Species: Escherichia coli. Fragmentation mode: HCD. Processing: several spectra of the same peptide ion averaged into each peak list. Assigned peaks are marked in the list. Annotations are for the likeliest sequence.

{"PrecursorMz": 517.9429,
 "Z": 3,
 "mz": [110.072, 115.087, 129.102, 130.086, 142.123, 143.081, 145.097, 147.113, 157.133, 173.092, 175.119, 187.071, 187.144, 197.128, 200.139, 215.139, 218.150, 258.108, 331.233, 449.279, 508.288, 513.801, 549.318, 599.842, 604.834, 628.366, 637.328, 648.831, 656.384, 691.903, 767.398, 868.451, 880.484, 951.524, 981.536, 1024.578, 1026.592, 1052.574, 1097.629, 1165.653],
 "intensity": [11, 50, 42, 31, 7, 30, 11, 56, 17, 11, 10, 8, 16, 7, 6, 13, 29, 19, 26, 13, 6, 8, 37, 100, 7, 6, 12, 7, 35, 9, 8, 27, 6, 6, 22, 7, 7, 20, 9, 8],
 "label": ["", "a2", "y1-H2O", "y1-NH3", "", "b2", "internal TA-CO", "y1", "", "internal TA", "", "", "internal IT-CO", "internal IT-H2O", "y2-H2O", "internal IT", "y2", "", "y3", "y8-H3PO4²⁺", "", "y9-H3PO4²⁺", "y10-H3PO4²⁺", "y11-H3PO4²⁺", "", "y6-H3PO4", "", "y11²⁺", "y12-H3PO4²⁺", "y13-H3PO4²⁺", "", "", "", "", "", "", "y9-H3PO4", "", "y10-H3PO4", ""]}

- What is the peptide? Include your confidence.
  #1 AAITAEIRLS(+79.97)DLAK, 99%